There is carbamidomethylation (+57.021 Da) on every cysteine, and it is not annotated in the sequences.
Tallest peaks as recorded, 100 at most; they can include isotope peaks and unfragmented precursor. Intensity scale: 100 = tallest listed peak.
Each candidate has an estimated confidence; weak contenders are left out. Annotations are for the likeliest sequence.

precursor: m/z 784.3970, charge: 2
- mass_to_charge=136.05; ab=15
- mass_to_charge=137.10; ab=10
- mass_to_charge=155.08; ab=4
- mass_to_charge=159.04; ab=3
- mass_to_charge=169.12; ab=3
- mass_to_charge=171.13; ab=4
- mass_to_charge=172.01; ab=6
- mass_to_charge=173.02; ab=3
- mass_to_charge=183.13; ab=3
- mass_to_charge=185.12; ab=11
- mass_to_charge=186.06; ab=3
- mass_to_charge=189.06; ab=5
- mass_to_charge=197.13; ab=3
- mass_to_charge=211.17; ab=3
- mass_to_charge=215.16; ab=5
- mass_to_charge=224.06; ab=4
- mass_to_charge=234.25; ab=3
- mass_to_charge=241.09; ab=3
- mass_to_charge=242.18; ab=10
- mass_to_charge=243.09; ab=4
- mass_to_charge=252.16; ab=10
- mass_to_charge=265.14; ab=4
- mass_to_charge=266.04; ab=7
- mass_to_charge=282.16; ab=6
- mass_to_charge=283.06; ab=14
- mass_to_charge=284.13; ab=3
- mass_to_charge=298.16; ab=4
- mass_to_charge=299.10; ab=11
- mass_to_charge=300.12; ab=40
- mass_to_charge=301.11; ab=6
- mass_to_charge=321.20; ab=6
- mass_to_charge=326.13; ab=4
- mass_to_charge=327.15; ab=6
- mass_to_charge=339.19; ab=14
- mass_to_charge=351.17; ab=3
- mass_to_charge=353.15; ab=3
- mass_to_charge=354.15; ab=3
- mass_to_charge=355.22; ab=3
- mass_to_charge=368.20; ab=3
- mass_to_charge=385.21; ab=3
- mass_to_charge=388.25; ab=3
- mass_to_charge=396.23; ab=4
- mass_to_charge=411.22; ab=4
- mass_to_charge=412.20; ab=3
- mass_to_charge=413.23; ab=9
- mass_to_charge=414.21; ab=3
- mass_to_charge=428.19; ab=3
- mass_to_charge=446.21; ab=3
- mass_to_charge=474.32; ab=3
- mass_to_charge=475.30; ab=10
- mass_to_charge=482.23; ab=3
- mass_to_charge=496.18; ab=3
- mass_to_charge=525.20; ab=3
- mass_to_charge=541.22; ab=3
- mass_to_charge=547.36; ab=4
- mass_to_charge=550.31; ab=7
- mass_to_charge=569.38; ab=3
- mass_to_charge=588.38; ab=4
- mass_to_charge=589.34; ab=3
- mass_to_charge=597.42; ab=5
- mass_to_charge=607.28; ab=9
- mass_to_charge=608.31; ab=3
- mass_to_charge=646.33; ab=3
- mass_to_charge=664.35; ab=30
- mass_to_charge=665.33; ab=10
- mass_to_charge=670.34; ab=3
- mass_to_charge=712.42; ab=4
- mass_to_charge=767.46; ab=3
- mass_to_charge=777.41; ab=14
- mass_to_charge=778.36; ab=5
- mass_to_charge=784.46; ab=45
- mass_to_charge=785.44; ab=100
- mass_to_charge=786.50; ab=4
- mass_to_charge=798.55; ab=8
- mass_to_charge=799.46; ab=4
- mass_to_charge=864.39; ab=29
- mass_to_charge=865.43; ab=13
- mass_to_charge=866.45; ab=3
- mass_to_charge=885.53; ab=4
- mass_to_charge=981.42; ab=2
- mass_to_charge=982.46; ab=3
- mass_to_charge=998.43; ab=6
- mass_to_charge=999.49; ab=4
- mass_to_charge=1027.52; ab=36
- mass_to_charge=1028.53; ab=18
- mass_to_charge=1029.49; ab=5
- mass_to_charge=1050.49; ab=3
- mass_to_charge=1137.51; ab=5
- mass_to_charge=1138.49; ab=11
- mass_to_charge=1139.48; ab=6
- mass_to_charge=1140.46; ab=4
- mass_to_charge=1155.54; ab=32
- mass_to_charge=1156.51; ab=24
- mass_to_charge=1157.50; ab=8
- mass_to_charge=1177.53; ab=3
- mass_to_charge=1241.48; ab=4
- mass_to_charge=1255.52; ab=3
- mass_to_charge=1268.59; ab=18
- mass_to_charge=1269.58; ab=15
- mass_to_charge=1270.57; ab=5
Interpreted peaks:
185.12,y1
242.18,y2
339.19,y3
550.31,y5
607.28,y6
664.35,y7
777.41,y8
864.39,y9
1027.52,y10
1155.54,y11
1268.59,y12
172.01,b2
300.12,b3
413.23,b4
541.22,b5
224.06,y2-H2O
321.20,y3-H2O
646.33,y7-H2O
1138.49,y11-NH3
569.38,y11-H2O++
155.08,b2-NH3
282.16,b3-H2O
283.06,b3-NH3
396.23,b4-NH3
385.21,a4
136.05,imm(Y)
414.21,b4 isotope
608.31,y6 isotope
665.33,y7 isotope
778.36,y8 isotope
865.43,y9 isotope
1028.53,y10 isotope
1139.48,y11-NH3 isotope
1156.51,y11 isotope
1269.58,y12 isotope
Sequence: NGQIQYSIGGPNPGR[Label:13C(6)15N(4)]
Confidence: 0.99
Modifications: a heavy SILAC label on R15 | Error: +1.0 ppm | Backbone bonds with an ion: 12 of 14 | Protein: NHL repeat-containing protein 2 (NHLRC2, Q8NBF2) | Protein positions: 254-268 | Protein's organism: Homo sapiens | Precursor neutral mass: 1566.779 Da

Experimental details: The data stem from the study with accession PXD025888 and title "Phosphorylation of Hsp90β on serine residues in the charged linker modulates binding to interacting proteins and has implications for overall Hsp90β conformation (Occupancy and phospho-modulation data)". The sample was obtained from Homo sapiens. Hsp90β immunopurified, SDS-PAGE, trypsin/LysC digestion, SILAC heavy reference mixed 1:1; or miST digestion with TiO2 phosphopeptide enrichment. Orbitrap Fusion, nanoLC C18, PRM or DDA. Run on Orbitrap Fusion. The fragment scans are low resolution (about ±0.5 m/z).